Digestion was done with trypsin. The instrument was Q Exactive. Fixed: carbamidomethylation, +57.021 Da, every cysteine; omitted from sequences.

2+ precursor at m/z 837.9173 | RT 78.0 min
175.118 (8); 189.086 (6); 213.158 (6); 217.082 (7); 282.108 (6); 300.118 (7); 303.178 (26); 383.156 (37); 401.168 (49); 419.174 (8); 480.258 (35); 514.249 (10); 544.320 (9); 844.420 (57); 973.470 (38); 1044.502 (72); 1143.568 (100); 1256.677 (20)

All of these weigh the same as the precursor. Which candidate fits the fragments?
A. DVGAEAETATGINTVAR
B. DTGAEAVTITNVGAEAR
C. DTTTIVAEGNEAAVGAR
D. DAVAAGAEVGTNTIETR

Selected: C, DTTTIVAEGNEAAVGAR.

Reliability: 99%
Fragment annotation: 175.12 y(1), 189.09 a(2), 213.16 internal-IV, 217.08 b(2), 300.12 b(3)-18, 303.18 y(3), 401.17 b(4)-18, 419.17 b(4), 514.25 b(5)-18, 544.32 y(6), 844.42 y(9), 973.47 y(10), 1044.50 y(11), 1143.57 y(12)